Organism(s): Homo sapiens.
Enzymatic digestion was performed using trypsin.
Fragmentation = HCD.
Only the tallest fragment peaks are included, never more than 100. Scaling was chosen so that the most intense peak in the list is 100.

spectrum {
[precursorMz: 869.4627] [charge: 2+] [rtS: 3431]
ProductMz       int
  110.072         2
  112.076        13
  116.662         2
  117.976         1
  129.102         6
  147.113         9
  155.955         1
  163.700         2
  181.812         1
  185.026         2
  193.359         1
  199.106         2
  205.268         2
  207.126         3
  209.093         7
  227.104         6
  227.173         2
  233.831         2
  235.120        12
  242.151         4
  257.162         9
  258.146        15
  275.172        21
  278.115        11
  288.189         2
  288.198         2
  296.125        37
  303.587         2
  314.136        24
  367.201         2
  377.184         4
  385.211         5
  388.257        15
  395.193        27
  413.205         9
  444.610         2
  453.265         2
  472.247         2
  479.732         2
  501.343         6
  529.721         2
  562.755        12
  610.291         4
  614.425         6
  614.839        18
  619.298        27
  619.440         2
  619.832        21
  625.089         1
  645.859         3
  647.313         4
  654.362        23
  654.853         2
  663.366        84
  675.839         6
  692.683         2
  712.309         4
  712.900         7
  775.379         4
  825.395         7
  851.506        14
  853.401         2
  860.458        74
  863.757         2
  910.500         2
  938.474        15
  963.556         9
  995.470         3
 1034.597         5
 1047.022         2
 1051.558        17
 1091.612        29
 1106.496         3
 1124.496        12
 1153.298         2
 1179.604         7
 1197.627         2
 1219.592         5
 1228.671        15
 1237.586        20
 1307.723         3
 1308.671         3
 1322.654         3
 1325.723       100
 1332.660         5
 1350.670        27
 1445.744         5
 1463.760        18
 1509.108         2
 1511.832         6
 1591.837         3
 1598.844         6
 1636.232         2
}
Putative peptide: (+42.01)-PSSVPHGAGYELLIQK
Chance of being right: 99%
Theoretical neutral mass: 1736.9097 Da
Protein's organism: Homo sapiens
Measured neutral mass: 1736.911 Da
Order not shown by the fragments: G9-Y10
Labelled peaks: imm H (110.072); a1 (112.076); y1-H2O (129.102); y1 (147.113); a2 (199.106); int. PH-CO (207.126); b2-H2O (209.093); b2 (227.104); int. PH (235.120); int. IQ (242.151); y2-H2O (257.162); y2-NH3 (258.146); y2 (275.172); b3-H2O (296.125); b3 (314.136); a4 (385.211); y3 (388.257); b4-H2O (395.193); b4 (413.205); y4 (501.343); b11²⁺ (562.755); b12-H2O²⁺ (610.291); y5 (614.425); y11²⁺ (614.839); b12²⁺ (619.298); b6 (647.313); y12-H2O²⁺ (654.362); y12-NH3²⁺ (654.853); y12²⁺ (663.366); b13²⁺ (675.839); y13²⁺ (712.900); b8 (775.379); p-H2O²⁺ (860.458); y8 (963.556); b10 (995.470); y9 (1034.597); y10 (1091.612); b11-H2O (1106.496); b11 (1124.496); y11 (1228.671); b12 (1237.586); y12-H2O (1307.723); y12 (1325.723); b13-H2O (1332.660); b13 (1350.670); b14-H2O (1445.744); b14 (1463.760); y14 (1511.832); y15 (1598.844)